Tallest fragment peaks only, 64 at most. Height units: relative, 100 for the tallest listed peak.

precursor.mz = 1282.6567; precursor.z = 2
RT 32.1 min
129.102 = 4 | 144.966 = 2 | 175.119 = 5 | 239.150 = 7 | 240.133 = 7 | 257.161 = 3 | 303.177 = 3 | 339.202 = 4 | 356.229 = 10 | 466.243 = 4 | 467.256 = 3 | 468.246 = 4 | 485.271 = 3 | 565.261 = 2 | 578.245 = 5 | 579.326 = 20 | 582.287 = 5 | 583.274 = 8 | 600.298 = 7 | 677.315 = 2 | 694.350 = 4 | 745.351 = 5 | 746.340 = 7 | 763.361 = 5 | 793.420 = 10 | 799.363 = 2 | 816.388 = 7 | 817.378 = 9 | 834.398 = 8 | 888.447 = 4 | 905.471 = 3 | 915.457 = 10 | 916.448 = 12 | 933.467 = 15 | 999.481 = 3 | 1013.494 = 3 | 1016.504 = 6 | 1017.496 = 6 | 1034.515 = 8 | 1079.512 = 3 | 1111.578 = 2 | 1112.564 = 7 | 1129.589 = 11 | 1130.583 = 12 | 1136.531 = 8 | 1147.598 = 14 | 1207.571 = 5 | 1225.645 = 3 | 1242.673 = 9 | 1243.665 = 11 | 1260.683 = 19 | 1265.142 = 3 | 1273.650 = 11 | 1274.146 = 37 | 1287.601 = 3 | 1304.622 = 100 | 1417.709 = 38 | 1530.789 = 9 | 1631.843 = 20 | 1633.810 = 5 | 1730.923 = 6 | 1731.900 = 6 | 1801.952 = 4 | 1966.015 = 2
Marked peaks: 175.119 [y1]; 303.177 [y2]; 466.243 [y3]; 579.326 [y4]; 694.350 [y5]; 793.420 [y6]; 1079.512 [y9]; 1136.531 [y10]; 1207.571 [y11]; 1304.622 [y12]; 1417.709 [y13]; 1530.789 [y14]; 1631.843 [y15]; 1801.952 [y17]; 257.161 [b2]; 356.229 [b3]; 485.271 [b4]; 600.298 [b5]; 763.361 [b6]; 834.398 [b7]; 933.467 [b8]; 1034.515 [b9]; 1147.598 [b10]; 1260.683 [b11]; 1287.601 [y12-NH3]; 239.150 [b2-H2O]; 240.133 [b2-NH3]; 339.202 [b3-NH3]; 467.256 [b4-H2O]; 468.246 [b4-NH3]; 582.287 [b5-H2O]; 583.274 [b5-NH3]; 745.351 [b6-H2O]; 746.340 [b6-NH3]; 816.388 [b7-H2O]; 817.378 [b7-NH3]; 915.457 [b8-H2O]; 916.448 [b8-NH3]; 1016.504 [b9-H2O]; 1017.496 [b9-NH3]; 1129.589 [b10-H2O]; 1242.673 [b11-H2O]; 1243.665 [b11-NH3]; 905.471 [a8]; 1273.650 [p-H2O²⁺]; 1274.146 [p-NH3²⁺]; 1130.583 [b10-H2O 13C]
Ranking:
  QKVEDYAVTILPAGGNDVDLYQR 99%
Bond coverage: 19 of 22
Measured neutral mass: 2563.299 Da
Order not fixed by the main ion series: Q1-K2, G15-D17

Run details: The sample was prepared from Akkermansia muciniphila ATCC BAA-835. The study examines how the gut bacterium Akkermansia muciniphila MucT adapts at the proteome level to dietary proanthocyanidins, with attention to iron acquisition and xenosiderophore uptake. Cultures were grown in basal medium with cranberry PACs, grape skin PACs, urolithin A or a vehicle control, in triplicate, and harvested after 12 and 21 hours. Conditions of this sample: strain: MucT (ATCC BAA-835); material: cells; medium: basal medium; treatment: vehicle control; time: 21 h. Protease used: trypsin. Instrument and fragmentation method: Orbitrap Exploris 480, HCD.